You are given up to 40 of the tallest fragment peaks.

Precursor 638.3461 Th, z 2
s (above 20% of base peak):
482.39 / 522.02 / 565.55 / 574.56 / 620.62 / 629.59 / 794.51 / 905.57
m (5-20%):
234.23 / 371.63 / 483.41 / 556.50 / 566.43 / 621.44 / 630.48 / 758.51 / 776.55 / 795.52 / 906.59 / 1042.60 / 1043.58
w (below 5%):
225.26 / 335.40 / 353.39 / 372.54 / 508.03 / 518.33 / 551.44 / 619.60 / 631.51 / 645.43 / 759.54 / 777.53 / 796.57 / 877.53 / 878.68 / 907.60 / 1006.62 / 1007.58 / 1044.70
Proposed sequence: RLPDYLFHSK (prob. 99%)
Elemental formula: C60H90N16O15 | Monoisotopic mass: 1274.6772 Da | Explained intensity: 77% | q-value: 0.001 | Source protein: NAD(P)H-quinone oxidoreductase subunit O (ndhO, P74771) | Position in protein: 30-39 | Taxon: Synechocystis sp.
Marked peaks: y2 234.23 | y3-18 353.39 | b4 482.39 | b4 M+1 483.41 | y4 518.33 | b8(2+) 522.02 | y9-18(2+) 551.44 | b9(2+) 565.55 | p-18(2+) 629.59 | b5 645.43 | b6 758.51 | b6 M+1 759.54 | y6-18 776.55 | y6 794.51 | y6 M+1 795.52 | a7 877.53 | b7 905.57 | b7 M+1 906.59 | y8 1006.62 | y8 M+1 1007.58 | b8 1042.60 | b8 M+1 1043.58

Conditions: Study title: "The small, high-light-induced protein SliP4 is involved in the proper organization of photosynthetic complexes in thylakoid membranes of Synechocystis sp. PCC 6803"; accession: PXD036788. Source organism: Synechocystis sp. PCC 6803. The study characterises SliP4, a 37-amino-acid high-light-induced protein of Synechocystis sp. PCC 6803, and its association with photosystem I, photosystem II and NDH1 complexes. FLAG-tagged SliP4 and associated proteins were purified from wild-type, PSI-less and PSII-less backgrounds, separated by native and SDS gels, and gel bands or spots were identified by mass spectrometry. The digestion used trypsin. Acquisition was done on LTQ Orbitrap Velos. Low-resolution MS/MS; allow 0.5 m/z on fragment masses.